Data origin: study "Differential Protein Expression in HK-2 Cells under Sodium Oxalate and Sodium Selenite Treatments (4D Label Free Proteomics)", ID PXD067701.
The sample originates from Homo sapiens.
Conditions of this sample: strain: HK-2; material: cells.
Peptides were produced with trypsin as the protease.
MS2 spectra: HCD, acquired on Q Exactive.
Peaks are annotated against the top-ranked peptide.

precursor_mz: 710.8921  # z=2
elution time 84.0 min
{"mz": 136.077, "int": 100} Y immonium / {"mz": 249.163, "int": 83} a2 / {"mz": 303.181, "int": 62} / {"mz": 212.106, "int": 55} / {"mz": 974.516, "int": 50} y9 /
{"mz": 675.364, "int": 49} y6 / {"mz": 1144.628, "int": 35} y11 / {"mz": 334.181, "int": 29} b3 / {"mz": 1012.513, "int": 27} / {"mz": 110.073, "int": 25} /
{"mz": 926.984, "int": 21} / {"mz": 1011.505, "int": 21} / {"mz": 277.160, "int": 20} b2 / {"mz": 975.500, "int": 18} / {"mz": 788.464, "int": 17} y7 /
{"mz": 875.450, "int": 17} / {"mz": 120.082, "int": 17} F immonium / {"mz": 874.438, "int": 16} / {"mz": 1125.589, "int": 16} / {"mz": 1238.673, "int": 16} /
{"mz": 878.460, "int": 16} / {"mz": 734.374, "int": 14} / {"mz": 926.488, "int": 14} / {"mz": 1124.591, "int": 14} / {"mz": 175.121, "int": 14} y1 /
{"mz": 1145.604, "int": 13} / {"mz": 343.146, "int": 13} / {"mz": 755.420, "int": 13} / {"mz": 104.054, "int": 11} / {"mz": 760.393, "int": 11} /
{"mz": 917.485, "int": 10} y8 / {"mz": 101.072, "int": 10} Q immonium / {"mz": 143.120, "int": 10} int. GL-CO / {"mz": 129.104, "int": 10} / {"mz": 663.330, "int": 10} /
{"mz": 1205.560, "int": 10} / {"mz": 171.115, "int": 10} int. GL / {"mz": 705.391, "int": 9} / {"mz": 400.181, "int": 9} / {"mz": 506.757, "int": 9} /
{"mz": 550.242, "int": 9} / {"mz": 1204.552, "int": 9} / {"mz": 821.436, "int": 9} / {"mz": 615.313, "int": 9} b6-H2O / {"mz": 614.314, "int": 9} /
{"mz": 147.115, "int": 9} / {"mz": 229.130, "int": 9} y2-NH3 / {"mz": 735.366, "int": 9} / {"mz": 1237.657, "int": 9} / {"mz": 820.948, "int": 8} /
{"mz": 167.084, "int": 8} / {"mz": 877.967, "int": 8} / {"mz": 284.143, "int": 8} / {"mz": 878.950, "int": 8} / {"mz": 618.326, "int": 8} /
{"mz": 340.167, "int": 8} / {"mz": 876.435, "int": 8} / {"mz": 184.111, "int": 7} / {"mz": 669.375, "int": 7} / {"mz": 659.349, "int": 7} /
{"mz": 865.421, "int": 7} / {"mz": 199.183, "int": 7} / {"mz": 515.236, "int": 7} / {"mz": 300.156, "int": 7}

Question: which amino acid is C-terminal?
R (arginine).

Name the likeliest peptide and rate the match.
1) LYGLGELPQGFAR | very strong, 99%

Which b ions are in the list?
b2 and b3.

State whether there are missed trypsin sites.
None were missed.

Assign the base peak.
The ion Y immonium accounts for m/z 136.077: the immonium ion of tyrosine.